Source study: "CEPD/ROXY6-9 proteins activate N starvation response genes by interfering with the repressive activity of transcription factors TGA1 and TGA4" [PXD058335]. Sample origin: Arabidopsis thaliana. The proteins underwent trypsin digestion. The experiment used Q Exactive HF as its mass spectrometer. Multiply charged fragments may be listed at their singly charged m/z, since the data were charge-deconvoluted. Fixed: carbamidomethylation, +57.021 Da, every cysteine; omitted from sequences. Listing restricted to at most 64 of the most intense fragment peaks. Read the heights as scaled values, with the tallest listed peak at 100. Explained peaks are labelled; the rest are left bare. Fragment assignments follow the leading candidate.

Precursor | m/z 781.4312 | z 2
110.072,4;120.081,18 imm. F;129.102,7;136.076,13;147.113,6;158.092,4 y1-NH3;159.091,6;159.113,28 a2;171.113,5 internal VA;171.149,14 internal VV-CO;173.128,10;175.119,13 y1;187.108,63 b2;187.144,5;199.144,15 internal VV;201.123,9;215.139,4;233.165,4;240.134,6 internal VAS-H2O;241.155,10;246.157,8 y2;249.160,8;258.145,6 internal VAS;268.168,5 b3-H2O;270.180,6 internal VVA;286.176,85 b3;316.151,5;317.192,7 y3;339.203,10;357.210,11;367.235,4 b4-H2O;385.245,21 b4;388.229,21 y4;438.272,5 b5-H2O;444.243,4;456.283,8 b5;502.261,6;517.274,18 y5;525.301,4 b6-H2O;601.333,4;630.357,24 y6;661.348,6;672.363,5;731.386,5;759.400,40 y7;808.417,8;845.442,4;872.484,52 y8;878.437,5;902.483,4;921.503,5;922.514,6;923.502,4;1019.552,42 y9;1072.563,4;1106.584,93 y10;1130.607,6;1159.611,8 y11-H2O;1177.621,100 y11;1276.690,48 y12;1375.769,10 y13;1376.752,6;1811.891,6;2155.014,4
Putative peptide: SVVVASFLELEAAAR [99%]
Modifications: none
Formula: C70H116N18O22
Calculated mass: 1560.8512 Da
Precursor neutral mass: 1560.848 Da
Order taken from the database: S1-V2